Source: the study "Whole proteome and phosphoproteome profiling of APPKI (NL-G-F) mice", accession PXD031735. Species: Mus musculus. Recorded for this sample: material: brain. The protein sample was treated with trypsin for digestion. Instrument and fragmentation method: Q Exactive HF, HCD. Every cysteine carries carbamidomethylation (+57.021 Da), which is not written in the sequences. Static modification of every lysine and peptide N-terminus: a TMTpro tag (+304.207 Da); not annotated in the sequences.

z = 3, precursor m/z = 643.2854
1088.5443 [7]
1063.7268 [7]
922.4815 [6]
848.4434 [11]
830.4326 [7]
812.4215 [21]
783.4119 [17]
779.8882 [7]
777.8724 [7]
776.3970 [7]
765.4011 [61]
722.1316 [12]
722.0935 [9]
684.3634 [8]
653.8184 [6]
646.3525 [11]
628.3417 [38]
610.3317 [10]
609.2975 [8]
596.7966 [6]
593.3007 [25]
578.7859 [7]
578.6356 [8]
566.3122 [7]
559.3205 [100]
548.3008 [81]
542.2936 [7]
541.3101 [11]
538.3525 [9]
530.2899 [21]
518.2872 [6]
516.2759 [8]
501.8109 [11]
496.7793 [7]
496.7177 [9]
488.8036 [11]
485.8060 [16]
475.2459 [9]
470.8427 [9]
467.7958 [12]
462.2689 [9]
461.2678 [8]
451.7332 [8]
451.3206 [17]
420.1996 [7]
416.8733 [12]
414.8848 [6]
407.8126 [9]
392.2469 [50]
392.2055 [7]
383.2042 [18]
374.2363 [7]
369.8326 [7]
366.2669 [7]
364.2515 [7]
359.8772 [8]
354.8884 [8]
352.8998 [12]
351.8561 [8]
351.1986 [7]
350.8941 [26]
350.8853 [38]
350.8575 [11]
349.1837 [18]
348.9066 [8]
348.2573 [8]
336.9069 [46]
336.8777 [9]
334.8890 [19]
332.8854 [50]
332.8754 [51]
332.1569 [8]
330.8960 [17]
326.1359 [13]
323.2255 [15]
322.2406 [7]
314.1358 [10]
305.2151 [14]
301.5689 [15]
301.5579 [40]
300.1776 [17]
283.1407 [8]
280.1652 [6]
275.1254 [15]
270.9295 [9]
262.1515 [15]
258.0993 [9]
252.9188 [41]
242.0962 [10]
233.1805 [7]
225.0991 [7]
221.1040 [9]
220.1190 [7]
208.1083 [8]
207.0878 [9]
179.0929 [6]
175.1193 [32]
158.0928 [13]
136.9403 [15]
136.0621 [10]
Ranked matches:
#1 SSS(ph)PGQHHS(ph)PLSSR, probability 75%
#2 SS(ph)SPGQHHS(ph)PLSSR, probability 25%
Same sequence; the site is what is uncertain.
Source protein: Zinc finger CCCH domain-containing protein 13 (Zc3h13, E9Q784); Residues: 316-329
Identified fragments for the first candidate: {"559.3205": "y5", "548.3008": "b3-H3PO4", "765.4011": "y7-H3PO4", "392.2469": "b1", "628.3417": "y6-H3PO4", "175.1193": "y1", "349.1837": "y3", "383.2042": "y7-H3PO4^2", "262.1515": "y2", "305.2151": "cleaved tag", "158.0928": "y1-NH3", "541.3101": "y5-H2O", "462.2689": "y4", "332.1569": "y3-NH3", "451.7332": "y8-H3PO4^2", "461.2678": "b2-H2O", "283.1407": "internal PGQ", "364.2515": "a1", "542.2936": "y5-NH3", "830.4326": "b6-H3PO4", "420.1996": "internal PGQH", "280.1652": "y5^2"}